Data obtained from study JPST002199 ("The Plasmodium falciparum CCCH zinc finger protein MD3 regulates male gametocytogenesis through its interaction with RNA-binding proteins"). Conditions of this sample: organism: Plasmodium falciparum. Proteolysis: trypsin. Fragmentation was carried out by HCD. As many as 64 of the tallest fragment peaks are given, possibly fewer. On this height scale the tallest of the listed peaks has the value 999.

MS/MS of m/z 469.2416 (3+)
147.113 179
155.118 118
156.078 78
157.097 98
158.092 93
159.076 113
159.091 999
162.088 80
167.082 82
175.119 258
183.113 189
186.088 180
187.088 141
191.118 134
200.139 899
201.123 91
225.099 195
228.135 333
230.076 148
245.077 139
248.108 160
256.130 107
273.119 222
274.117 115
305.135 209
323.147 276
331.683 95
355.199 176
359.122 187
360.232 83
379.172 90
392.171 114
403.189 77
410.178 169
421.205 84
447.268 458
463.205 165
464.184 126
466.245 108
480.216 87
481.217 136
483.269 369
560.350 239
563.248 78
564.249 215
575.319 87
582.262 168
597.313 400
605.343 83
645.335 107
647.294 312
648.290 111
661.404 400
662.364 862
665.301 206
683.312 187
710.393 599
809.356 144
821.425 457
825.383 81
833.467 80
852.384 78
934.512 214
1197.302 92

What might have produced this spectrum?
1) INDELC[Carbamidomethyl]TISGKR	99%

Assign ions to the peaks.
175.119 y1, 360.232 y3, 447.268 y4, 560.350 y5, 661.404 y6, 821.425 y7, 934.512 y8, 228.135 b2, 158.092 y1-NH3, 200.139 a2, 359.122 int(NDE)

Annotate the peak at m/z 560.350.
Ion y5 is the peak at m/z 560.350: the last 5 residues (ISGKR), charge 1+.

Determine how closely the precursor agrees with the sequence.
The calculated m/z equals 469.2416; accordingly, the error equals -0.1 ppm.